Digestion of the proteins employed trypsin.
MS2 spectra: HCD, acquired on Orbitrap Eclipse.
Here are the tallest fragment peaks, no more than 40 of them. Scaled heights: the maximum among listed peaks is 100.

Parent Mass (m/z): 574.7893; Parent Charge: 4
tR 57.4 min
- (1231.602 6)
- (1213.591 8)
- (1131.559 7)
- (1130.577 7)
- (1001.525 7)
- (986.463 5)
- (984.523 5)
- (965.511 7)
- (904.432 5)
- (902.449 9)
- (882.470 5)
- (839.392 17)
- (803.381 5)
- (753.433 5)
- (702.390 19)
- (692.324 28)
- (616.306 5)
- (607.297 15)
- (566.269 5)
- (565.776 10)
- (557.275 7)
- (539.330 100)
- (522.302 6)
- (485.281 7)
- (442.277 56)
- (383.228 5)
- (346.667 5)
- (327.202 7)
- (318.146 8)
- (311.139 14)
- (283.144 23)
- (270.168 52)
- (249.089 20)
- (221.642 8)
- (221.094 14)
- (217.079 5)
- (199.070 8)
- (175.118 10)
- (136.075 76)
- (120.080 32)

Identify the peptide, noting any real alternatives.
  M(+15.99)TPTKPMVVETFSEYPPLGR (confidence 98%)

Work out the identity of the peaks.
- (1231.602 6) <b11>
- (1213.591 8) <b11-H2O>
- (1131.559 7) <none>
- (1130.577 7) <none>
- (1001.525 7) <b9>
- (986.463 5) <none>
- (984.523 5) <none>
- (965.511 7) <none>
- (904.432 5) <none>
- (902.449 9) <b8>
- (882.470 5) <none>
- (839.392 17) <none>
- (803.381 5) <b7>
- (753.433 5) <none>
- (702.390 19) <y6>
- (692.324 28) <none>
- (616.306 5) <b11^2>
- (607.297 15) <b11-H2O^2>
- (566.269 5) <none>
- (565.776 10) <b10^2>
- (557.275 7) <b5-H2O>
- (539.330 100) <y5>
- (522.302 6) <y5-NH3>
- (485.281 7) <none>
- (442.277 56) <y4>
- (383.228 5) <none>
- (346.667 5) <none>
- (327.202 7) <internal PTK>
- (318.146 8) <a3>
- (311.139 14) <none>
- (283.144 23) <none>
- (270.168 52) <y5^2>
- (249.089 20) <b2>
- (221.642 8) <y4^2>
- (221.094 14) <a2>
- (217.079 5) <none>
- (199.070 8) <none>
- (175.118 10) <y1>
- (136.075 76) <imm. Y>
- (120.080 32) <imm. F>

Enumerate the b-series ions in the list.
b2, b7, b8, b9, b10 and b11.

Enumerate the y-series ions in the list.
y1, y4, y5 and y6.

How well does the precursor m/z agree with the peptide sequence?
Referenced to the computed m/z of 574.7893, the error is +0.1 ppm.

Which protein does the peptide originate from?
Elongation factor 1-alpha 1 (A1, P0DH99), residues 392 to 411; it is shared, with other genes numbering 5.